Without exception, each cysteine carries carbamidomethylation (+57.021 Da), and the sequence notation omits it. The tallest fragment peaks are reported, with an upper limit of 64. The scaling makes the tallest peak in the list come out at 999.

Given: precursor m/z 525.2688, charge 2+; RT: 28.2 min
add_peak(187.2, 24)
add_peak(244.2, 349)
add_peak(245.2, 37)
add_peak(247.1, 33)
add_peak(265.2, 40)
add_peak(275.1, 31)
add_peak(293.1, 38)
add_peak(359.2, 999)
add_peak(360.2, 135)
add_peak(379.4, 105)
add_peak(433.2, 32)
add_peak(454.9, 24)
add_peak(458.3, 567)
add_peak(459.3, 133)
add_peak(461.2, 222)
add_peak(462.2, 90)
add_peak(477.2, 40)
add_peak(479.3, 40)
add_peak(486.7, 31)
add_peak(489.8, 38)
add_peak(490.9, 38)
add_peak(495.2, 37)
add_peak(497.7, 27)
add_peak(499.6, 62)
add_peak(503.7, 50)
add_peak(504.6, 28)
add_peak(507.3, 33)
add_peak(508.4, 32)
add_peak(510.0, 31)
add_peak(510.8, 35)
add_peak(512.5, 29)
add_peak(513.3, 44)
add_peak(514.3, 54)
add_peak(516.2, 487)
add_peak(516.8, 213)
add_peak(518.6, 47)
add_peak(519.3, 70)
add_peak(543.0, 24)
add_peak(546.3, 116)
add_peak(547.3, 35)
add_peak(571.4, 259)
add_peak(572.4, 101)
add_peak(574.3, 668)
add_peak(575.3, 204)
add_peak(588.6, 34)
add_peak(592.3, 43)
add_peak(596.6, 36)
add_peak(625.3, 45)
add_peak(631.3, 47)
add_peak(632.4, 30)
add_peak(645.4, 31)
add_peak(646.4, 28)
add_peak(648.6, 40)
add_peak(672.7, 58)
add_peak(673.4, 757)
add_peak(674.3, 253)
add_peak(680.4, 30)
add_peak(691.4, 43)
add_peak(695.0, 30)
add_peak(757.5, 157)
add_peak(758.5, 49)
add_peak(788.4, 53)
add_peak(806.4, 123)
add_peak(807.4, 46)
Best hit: EYWIVDPK - almost certain, 99%
Mods: none
Molecular formula: C51H72N10O14
Backbone bonds with an ion: 5 of 7
Observed mass: 1048.523 Da
Residues whose order the peaks leave open: E1-Y2, P7-K8
Marked peaks:
244.2: y2
359.2: y3
458.3: y4
571.4: y5
757.5: y6
379.4: y6^2
293.1: b2
479.3: b3
592.3: b4
691.4: b5
806.4: b6
275.1: b2-H2O
461.2: b3-H2O
574.3: b4-H2O
673.4: b5-H2O
788.4: b6-H2O
265.2: a2
516.2: prec-H2O^2
360.2: y3 M+1
459.3: y4 M+1
462.2: b3-H2O M+1
572.4: y5 M+1
575.3: b4-H2O M+1
674.3: b5-H2O M+1
758.5: y6 M+1
807.4: b6 M+1

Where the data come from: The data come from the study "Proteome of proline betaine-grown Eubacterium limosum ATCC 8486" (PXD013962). The sample was prepared from Eubacterium limosum. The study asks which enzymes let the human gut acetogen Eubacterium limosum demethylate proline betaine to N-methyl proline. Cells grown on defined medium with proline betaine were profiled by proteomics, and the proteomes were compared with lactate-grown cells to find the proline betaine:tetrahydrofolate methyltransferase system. Recorded for this sample: strain: ATCC 8486; material: cells; medium: defined medium with 50 mM proline betaine; treatment: growth substrate proline betaine. The digestion used trypsin. Spectra from Orbitrap Fusion. Fragments were measured at unit resolution, so match them within 0.5 m/z.